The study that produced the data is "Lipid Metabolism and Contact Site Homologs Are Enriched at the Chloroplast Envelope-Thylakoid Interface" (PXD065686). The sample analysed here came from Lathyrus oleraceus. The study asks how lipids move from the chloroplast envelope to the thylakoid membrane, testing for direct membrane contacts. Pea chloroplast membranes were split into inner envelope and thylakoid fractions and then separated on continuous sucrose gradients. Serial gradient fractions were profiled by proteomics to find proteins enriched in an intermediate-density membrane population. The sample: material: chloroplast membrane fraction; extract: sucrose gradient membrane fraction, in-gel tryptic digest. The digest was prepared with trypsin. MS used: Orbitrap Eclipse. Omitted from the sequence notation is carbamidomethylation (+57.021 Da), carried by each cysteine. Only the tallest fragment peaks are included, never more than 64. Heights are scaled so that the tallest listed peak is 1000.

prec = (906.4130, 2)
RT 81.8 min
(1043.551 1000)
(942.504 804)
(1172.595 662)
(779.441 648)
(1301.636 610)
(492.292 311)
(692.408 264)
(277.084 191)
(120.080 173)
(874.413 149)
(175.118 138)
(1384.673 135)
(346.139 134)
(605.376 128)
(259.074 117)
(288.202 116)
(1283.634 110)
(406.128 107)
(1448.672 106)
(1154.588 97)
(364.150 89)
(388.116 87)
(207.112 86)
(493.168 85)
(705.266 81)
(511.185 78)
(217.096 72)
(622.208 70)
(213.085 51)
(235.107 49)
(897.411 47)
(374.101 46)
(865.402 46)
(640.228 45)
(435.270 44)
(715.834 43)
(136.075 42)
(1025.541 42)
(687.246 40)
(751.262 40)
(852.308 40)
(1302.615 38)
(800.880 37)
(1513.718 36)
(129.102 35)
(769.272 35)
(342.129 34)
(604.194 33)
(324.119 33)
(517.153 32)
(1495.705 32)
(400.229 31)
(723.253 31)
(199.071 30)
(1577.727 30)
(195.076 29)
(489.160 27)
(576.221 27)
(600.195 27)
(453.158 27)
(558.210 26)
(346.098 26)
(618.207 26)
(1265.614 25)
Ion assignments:
y1 +R 175.118
y2 +L 288.202
y3 +F 435.270
y4 +G 492.292
y5 +L 605.376
y6 +S 692.408
y7 +S 779.441
y8 +Y 942.504
y9 +T 1043.551
y10 +E 1172.595
y11 +E 1301.636
y12 +M[+15.9949] 1448.672
y13 +E 1577.727
b2 +FS 235.107
b3 +E 364.150
b4 +M[+15.9949] 511.185
b5 +E 640.228
b6 +E 769.272
y9-18 1025.541
y10-18 1154.588
y11-18 1283.634
y12-64 1384.673
y12-18^2 715.834
y13-64 1513.718
b2-18 217.096
b3-18 346.139
b6-18 751.262
b7-18 852.308
a2 207.112
precursor-64^2 874.413
precursor-18^2 897.411
int(EM[+15.9949]-18) 259.074
int(EM[+15.9949]) 277.084
int(EM[+15.9949]E-18) 388.116
int(EM[+15.9949]E) 406.128
immonium F 120.080
immonium Y 136.075
Suggested sequence: FSEM[+15.9949]EETYSSLGFLR
Est. probability: 0.99
Formula: C80H118N18O28S; Share of listed intensity explained: 87%; Cleavages seen: 13 of 14; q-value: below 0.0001; Protein match: peptidylprolyl isomerase (KIW84_020261, A0A9D5B8B1); Protein positions: 184-198; Observed mass: 1810.811 Da; Order not fixed by the main ion series: F1-S2